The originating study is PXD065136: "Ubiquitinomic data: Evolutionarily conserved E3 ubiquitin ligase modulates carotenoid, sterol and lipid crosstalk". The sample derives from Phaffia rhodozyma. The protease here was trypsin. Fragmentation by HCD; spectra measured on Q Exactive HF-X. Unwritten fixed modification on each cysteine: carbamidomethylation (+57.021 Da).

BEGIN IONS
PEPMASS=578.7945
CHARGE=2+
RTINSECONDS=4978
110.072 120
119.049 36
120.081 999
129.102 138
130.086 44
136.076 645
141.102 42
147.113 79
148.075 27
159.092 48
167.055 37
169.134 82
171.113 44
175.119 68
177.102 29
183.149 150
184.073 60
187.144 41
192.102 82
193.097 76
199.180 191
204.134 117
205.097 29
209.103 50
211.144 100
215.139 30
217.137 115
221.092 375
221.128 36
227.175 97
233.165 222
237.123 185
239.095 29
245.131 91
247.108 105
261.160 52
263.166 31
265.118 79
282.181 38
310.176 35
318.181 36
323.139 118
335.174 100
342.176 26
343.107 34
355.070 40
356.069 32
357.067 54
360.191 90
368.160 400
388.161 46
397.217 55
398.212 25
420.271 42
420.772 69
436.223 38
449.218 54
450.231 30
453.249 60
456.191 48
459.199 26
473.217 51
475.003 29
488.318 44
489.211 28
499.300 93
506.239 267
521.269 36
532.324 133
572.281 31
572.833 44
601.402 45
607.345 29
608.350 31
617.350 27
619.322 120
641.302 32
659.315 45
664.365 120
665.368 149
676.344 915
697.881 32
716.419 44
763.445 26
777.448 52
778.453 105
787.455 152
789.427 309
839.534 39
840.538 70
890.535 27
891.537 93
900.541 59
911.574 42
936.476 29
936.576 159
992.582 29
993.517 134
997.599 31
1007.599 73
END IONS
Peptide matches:
1) YGFIGLGNMGK (near certain, 99%)
Elemental formula: C53H81N13O14S | Calculated mass: 1155.5747 Da | Share of listed intensity explained: 53% | Bond coverage: 10 of 10 | Protein: Related to 2-hydroxy-3-oxopropionate reductase (A0A0F7SP91)
Matched peaks: imm(F) (120.08), y1-H2O (129.10), y1-NH3 (130.09), imm(Y) (136.08), y1 (147.11), IG internal (171.11), GF-CO internal (177.10), a2 (193.10), y2 (204.13), GF internal (205.10), b2 (221.09), FI-CO internal (233.17), FI internal (261.16), GFI internal (318.18), y3 (335.17), GLGN internal (342.18), b3 (368.16), y4 (449.22), y5-NH3 (489.21), y5 (506.24), y6 (619.32), y7-NH3 (659.32), y7 (676.34), y8 (789.43), y10 (993.52)
Probably co-isolated: YTLIGPLSYK [z=2] - b2 (265.12), y2 (310.18), y5 (607.35), y6 (664.37), y7 (777.45), y8 (890.54)